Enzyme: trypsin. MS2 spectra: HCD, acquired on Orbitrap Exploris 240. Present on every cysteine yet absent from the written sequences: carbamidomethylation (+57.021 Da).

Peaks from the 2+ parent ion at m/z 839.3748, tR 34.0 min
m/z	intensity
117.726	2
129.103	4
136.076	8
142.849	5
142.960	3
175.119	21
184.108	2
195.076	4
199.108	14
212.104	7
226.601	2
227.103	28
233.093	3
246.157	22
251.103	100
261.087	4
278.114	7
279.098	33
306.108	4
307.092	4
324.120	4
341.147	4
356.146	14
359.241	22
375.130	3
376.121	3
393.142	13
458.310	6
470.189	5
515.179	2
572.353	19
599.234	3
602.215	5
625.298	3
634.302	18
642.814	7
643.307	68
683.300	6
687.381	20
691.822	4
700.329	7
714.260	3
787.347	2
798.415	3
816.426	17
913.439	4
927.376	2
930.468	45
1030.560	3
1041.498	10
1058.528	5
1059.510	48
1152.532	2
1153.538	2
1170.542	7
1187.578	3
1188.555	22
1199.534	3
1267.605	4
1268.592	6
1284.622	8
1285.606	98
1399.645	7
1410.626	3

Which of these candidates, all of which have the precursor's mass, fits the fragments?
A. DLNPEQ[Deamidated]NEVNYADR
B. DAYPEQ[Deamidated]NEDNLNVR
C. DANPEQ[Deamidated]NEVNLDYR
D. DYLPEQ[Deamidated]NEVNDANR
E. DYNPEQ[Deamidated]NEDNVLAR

E, sequence DYNPEQ[Deamidated]NEDNVLAR. Number of matched b and y ions: 1 for A, 1 for B, 1 for C, 4 for D and 16 for E.

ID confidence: 98%
Fragment assignments: 175.119 -> y1, 246.157 -> y2, 359.241 -> y3, 458.310 -> y4, 572.353 -> y5, 687.381 -> y6, 816.426 -> y7, 930.468 -> y8, 1059.510 -> y9, 1188.555 -> y10, 1285.606 -> y11, 643.307 -> y11²⁺, 1399.645 -> y12, 700.329 -> y12²⁺, 279.098 -> b2, 393.142 -> b3, 798.415 -> y7-H2O, 913.439 -> y8-NH3, 1041.498 -> y9-H2O, 1170.542 -> y10-H2O, 1267.605 -> y11-H2O, 1268.592 -> y11-NH3, 634.302 -> y11-H2O²⁺, 691.822 -> y12-NH3²⁺, 261.087 -> b2-H2O, 375.130 -> b3-H2O, 602.215 -> b5-NH3, 251.103 -> a2, 184.108 -> int(NP-CO), 199.108 -> int(PE-CO), 212.104 -> int(NP), 227.103 -> int(PE), 278.114 -> int(YN), 341.147 -> int(NPE), 356.146 -> int(PEQ[Deamidated]), 470.189 -> int(NPEQ[Deamidated]), 599.234 -> int(PEQ[Deamidated]NE), 714.260 -> int(PEQ[Deamidated]NED), 136.076 -> imm Y